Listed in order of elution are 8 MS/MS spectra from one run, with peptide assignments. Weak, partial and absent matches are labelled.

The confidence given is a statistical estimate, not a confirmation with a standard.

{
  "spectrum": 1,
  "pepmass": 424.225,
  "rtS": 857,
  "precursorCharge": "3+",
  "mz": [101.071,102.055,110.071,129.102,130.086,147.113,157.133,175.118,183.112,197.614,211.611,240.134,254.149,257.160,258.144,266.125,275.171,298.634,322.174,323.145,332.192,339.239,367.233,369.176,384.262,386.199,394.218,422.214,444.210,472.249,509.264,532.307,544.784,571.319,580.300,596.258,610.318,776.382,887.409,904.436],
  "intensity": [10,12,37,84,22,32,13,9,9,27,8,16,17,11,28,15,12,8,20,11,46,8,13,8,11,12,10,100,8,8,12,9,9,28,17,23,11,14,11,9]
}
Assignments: nothing assigned
Likeliest peptide: no confident match

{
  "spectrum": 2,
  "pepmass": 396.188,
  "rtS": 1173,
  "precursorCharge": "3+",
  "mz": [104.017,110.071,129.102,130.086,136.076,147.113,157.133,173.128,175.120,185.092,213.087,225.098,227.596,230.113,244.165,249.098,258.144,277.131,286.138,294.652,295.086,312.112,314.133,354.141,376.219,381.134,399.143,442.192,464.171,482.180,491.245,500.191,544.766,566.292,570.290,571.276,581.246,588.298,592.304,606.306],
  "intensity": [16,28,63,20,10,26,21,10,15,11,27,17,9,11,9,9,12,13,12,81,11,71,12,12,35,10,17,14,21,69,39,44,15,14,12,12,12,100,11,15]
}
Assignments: 147.11 is y1 | 376.22 is y3 | 491.25 is y4 | 588.30 is y5 | 294.65 is y5 2+ | 312.11 is b2 | 399.14 is b3 | 500.19 is b4 | 129.10 is y1-H2O | 130.09 is y1-NH3 | 258.14 is y2-NH3 | 570.29 is y5-H2O | 571.28 is y5-NH3 | 286.14 is y5-NH3 2+ | 381.13 is b3-H2O | 482.18 is b4-H2O | 581.25 is b5-H2O | 185.09 is internal PD-CO | 213.09 is internal PD | 225.10 is internal HS | 230.11 is internal TQ | 314.13 is internal PDT | 442.19 is internal PDTQ | 110.07 is immonium H
Likeliest peptide: C(pam)HSTVPDTQK [75%]

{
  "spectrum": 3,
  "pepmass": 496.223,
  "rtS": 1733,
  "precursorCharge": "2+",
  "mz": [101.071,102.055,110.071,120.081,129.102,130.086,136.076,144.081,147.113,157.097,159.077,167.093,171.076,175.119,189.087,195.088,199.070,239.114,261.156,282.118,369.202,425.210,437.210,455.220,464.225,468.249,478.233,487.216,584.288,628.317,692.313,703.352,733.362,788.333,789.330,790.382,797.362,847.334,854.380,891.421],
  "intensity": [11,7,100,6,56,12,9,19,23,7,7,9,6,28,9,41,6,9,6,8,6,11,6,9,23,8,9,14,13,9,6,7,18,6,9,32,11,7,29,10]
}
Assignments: 175.12 is y1 | 797.36 is y6 | 854.38 is y7 | 195.09 is b2 | 282.12 is b3 | 692.31 is y5-H2O | 167.09 is a2 | 487.22 is precursor-H2O 2+ | 110.07 is immonium H
Likeliest peptide: HGSWVM(diox)SR [45%]; else HGSW(diox)VMSR [40%]
Too few site-determining ions to place the modification firmly.

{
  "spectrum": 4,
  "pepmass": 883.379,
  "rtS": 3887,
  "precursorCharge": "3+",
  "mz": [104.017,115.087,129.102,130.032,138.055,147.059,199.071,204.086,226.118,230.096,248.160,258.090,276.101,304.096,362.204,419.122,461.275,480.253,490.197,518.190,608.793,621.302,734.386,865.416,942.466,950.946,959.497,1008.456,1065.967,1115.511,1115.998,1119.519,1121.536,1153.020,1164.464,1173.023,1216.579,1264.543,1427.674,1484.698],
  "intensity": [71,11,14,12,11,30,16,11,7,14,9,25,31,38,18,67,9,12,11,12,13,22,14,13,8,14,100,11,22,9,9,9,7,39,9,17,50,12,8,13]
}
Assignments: 248.16 is y2 | 362.20 is y3 | 461.28 is y4 | 621.30 is y5 | 734.39 is y6 | 959.50 is y8 | 480.25 is y8 2+ | 1119.52 is y9 | 1216.58 is y10 | 608.79 is y10 2+ | 1427.67 is y12 | 1484.70 is y13 | 950.95 is y16 2+ | 1008.46 is y17 2+ | 1065.97 is y18 2+ | 1115.51 is y19 2+ | 1173.02 is y20 2+ | 304.10 is b2 | 419.12 is b3 | 518.19 is b4 | 129.10 is y1-H2O | 942.47 is y8-NH3 | 147.06 is a1 | 276.10 is a2 | 490.20 is a4 | 226.12 is internal PQ | 230.10 is internal PC(cam)-CO | 258.09 is internal PC(cam)
Likeliest peptide: C(pam)EDVDDC(cam)KQGPNPC(cam)PQLC(cam)VNTK [75%]

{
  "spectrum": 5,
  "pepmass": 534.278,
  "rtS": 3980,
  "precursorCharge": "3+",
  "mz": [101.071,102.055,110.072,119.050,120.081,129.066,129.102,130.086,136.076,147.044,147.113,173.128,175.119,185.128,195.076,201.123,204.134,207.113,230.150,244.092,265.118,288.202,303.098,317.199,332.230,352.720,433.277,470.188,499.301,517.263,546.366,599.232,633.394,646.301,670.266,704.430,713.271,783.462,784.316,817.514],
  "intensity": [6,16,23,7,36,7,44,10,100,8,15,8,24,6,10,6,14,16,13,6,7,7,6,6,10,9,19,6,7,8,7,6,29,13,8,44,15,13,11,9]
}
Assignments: 147.11 is y1 | 332.23 is y2 | 433.28 is y3 | 546.37 is y4 | 633.39 is y5 | 317.20 is y5 2+ | 704.43 is y6 | 352.72 is y6 2+ | 817.51 is y7 | 470.19 is b4 | 713.27 is b6 | 784.32 is b7 | 129.10 is y1-H2O | 130.09 is y1-NH3 | 195.08 is b2-NH3 | 599.23 is internal PEENE | 670.27 is internal PEENEA | 102.06 is immonium E
Likeliest peptide: NPEENEAIASITK(cam)K [75%]

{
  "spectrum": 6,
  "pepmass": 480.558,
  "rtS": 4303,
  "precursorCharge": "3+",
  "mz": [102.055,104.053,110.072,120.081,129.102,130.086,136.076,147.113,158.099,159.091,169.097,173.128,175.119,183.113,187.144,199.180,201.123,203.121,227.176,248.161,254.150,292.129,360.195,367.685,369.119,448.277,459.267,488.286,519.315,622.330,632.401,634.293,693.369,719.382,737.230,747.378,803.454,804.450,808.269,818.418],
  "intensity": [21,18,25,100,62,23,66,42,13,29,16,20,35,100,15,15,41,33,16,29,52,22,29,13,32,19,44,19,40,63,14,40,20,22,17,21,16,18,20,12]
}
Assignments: 147.11 is y1 | 248.16 is y2 | 448.28 is y4 | 519.32 is y5 | 632.40 is y6 | 737.23 is b6 | 808.27 is b7 | 129.10 is y1-H2O | 130.09 is y1-NH3 | 102.06 is immonium E
Likeliest peptide: NPEENEAIASITK with an aluminium ion in place of three protons (+23.958 Da); the site is not settled [90%]

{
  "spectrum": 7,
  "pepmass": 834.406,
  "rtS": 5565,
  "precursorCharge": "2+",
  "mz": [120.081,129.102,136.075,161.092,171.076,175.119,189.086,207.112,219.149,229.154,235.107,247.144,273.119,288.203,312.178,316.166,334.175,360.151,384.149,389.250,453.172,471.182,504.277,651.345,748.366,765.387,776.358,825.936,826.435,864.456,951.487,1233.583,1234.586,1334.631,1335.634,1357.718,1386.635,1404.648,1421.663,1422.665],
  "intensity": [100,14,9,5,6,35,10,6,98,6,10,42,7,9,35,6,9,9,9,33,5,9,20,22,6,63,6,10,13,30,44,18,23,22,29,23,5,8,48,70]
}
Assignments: 175.12 is y1 | 288.20 is y2 | 389.25 is y3 | 504.28 is y4 | 651.35 is y5 | 765.39 is y6 | 864.46 is y7 | 951.49 is y8 | 1233.58 is y11 | 1334.63 is y12 | 1421.66 is y13 | 247.14 is b2 | 334.18 is b3 | 748.37 is y6-NH3 | 1404.65 is y13-NH3 | 776.36 is y14-NH3 2+ | 316.17 is b3-H2O | 219.15 is a2 | 161.09 is internal ST-CO | 171.08 is internal ST-H2O | 189.09 is internal ST | 207.11 is internal FS-CO | 235.11 is internal FS | 273.12 is internal GQS | 384.15 is internal TN(-nh3)GQ | 120.08 is immonium F | 1234.59 is y11 M+1 | 1335.63 is y12 M+1 | 1422.67 is y13 M+1
Likeliest peptide: VFSTN(-nh3)GQSVNFDTIR [45%]; else VFSTNGQ(-nh3)SVNFDTIR [25%]
Too few site-determining ions to place the modification firmly.

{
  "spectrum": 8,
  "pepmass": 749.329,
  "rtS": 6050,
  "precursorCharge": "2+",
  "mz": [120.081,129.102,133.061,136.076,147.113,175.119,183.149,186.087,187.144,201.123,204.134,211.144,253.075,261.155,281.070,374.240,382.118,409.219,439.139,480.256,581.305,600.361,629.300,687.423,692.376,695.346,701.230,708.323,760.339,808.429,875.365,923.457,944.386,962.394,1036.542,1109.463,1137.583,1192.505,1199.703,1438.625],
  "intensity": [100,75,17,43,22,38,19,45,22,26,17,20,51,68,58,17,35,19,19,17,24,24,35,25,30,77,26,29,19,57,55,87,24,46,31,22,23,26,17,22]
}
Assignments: 147.11 is y1 | 204.13 is y2 | 261.16 is y3 | 374.24 is y4 | 281.07 is b2 | 382.12 is b3 | 439.14 is b4 | 701.23 is b6 | 129.10 is y1-H2O | 253.08 is a2 | 120.08 is immonium F | 136.08 is immonium Y
Likeliest peptide: C(pyrocam)HTGFDLM(ox)YIGGK [75%]

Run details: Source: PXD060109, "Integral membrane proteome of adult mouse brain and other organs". The sample was sourced from Mus musculus. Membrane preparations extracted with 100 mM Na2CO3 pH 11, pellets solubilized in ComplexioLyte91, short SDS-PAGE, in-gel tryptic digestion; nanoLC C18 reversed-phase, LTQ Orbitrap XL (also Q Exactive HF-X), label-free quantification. Proteins were subjected to digestion with trypsin.